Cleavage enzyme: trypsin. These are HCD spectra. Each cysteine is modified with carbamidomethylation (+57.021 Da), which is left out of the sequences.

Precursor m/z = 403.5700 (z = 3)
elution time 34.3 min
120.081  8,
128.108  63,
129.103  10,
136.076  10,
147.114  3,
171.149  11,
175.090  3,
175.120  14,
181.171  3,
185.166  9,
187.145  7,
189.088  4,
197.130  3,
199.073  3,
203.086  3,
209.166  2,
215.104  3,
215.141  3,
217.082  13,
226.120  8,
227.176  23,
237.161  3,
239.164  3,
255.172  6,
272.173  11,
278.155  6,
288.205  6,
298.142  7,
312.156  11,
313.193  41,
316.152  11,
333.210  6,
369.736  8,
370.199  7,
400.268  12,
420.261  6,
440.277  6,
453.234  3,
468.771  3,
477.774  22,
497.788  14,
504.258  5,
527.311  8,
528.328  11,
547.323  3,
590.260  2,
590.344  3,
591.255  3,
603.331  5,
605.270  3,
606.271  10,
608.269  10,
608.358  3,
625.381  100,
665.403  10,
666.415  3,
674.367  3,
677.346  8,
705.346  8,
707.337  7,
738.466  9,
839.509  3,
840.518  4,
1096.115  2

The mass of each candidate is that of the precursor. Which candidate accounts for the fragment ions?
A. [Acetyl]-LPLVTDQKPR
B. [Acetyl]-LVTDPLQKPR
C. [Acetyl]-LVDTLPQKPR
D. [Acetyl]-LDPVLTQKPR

C - [Acetyl]-LVDTLPQKPR. Matched b and y ions: 5 for A, 9 for B, 14 for C and 5 for D.

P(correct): 0.90
Labelled peaks: 625.38 = y5+; 128.11 = a1+; 313.19 = y5++; 227.18 = a2+; 477.77 = y8++; 175.12 = y1+; 217.08 = int DT; 400.27 = y3+; 528.33 = y4+; 272.17 = y2+; 316.15 = int VDT; 738.47 = y6+; 226.12 = int PQ; 527.31 = y9++; 369.74 = y6++; 370.20 = b3+; 298.14 = int VDT-H2O; 187.15 = int TL-CO; 255.17 = b2+; 420.26 = y7++; 189.09 = int DT-CO; 839.51 = y7+; 468.77 = y8-H2O++; 215.10 = int VD; 608.36 = y5-NH3+; 197.13 = int TL-H2O; 237.16 = b2-H2O+; 453.23 = b4-H2O+; 215.14 = int TL; 199.07 = int DT-H2O